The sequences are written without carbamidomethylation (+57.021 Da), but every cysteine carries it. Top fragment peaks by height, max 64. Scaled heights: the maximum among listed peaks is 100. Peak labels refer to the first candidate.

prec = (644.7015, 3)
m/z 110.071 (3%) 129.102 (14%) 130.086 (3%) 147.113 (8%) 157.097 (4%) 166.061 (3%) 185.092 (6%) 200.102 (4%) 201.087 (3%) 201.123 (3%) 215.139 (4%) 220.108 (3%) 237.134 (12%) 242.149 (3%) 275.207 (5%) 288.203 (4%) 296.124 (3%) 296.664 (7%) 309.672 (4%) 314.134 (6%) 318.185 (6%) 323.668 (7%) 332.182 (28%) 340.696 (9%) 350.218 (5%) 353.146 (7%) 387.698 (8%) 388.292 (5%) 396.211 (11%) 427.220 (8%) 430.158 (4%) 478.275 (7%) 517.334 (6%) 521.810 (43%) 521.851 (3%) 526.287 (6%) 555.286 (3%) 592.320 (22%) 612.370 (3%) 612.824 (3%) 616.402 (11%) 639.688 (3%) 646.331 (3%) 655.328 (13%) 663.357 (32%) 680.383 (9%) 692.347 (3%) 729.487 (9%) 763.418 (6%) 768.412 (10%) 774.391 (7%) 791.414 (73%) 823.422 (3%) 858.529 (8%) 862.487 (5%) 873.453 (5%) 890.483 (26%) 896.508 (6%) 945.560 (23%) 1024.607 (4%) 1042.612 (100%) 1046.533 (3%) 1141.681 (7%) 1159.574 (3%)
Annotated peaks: 110.071 = immonium H; 129.102 = y1-H2O+; 130.086 = y1-NH3+; 147.113 = y1+; 157.097 = int PS-CO; 185.092 = int PS; 200.102 = int AQ; 237.134 = b2+; 242.149 = int LQ; 275.207 = y2+; 296.124 = int PSE-H2O; 296.664 = b5++; 314.134 = int PSE; 323.668 = b6-NH3++; 332.182 = b6++; 350.218 = b3+; 387.698 = b7-NH3++; 388.292 = y3+; 396.211 = b7++; 427.220 = int PSEI; 478.275 = b4+; 517.334 = y4+; 521.810 = y9++; 526.287 = int PSEIV; 592.320 = b5+; 616.402 = y5+; 646.331 = b6-NH3+; 655.328 = int PSEIVE; 663.357 = b6+; 729.487 = y6+; 763.418 = a7+; 774.391 = b7-NH3+; 791.414 = b7+; 858.529 = y7+; 862.487 = a8+; 873.453 = b8-NH3+; 890.483 = b8+; 945.560 = y8+; 1024.607 = y9-H2O+; 1042.612 = y9+; 1141.681 = y10+
Hits:
1. VHLQNAQVPSEIVELKK (almost certain)
PTMs: none; Elemental formula: C86H146N24O26; Intensity explained: 85%; Backbone bonds with an ion: 15 of 16

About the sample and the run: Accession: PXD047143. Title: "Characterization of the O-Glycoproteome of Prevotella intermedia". In terms of species, the sample is from Prevotella intermedia ATCC 25611 = DSM 20706. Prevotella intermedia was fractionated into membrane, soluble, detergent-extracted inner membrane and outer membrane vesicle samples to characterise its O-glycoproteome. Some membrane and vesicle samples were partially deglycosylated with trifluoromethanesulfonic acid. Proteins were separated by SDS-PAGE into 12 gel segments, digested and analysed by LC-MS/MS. Sample conditions: strain: ATCC 25611. For digestion, trypsin was used. The mass spectrometer used for acquisition was Orbitrap Fusion Lumos.